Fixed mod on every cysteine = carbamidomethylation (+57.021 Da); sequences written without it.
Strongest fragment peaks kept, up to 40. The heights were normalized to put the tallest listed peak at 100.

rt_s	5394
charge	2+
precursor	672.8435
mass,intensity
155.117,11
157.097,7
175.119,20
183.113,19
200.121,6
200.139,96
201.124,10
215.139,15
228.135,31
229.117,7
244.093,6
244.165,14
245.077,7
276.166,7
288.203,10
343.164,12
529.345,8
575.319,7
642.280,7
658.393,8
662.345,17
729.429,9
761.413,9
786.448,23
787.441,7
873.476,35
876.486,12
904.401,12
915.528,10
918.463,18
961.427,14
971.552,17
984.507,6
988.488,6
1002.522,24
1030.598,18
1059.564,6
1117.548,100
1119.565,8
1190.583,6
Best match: NIDESGAEQILR - very high
Modifications: none; Mass error: +3.2 ppm; Matched intensity: 61%; Backbone bonds with an ion: 9 of 11; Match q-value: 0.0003; Protein: Uncharacterized protein aq_1545 (aq_1545, O67499); Residues: 257-268; Protein's organism: Aquifex aeolicus; Termini: one end was not made by the enzyme; Order not fixed by the main ion series: N1-I2, Q9-I10
Identified fragments: 175.12 -> y1, 288.20 -> y2, 529.35 -> y4, 658.39 -> y5, 729.43 -> y6, 786.45 -> y7, 873.48 -> y8, 1002.52 -> y9, 1117.55 -> y10, 228.14 -> b2, 343.16 -> b3, 984.51 -> y9-H2O, 200.14 -> a2, 201.12 -> internal ID-CO, 229.12 -> internal ID, 245.08 -> internal DE

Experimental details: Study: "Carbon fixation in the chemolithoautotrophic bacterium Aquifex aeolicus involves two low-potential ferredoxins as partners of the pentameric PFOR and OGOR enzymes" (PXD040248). Source species: Aquifex aeolicus. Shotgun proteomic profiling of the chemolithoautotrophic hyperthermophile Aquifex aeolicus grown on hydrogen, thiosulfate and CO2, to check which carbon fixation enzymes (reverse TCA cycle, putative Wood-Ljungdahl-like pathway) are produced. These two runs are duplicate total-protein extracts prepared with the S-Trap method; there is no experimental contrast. Recorded for this sample: strain: VF5; material: cells; medium: SME mineral medium with thiosulfate under H2/CO2; time: late exponential phase; extract: total protein extract (5% SDS), S-Trap digestion. Protease used: trypsin. Instrument and fragmentation method: Q Exactive, HCD.